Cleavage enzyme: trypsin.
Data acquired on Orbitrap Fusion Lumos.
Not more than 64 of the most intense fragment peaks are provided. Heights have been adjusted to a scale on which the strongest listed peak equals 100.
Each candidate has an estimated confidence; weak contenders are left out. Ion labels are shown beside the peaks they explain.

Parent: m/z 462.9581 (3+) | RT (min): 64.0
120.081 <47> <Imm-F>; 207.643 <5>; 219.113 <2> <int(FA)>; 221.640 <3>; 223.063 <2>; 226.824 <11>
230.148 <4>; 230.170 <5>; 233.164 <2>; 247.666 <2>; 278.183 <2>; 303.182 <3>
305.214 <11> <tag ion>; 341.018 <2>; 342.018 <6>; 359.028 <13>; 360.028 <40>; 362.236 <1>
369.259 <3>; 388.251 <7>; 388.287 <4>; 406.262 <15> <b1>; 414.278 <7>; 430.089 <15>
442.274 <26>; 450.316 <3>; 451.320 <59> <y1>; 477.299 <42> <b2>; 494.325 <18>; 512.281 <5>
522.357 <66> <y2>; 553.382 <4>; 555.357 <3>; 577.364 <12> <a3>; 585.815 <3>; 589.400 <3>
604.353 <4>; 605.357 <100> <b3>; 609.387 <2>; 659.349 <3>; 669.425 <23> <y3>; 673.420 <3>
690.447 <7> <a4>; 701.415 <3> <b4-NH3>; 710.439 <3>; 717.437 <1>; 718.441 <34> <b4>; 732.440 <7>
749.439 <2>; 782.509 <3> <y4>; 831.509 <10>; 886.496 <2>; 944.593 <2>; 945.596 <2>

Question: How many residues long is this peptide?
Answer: Its length is 7 residues.

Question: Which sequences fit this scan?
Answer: [TMTpro]-TAQLFAK[TMTpro] 0.99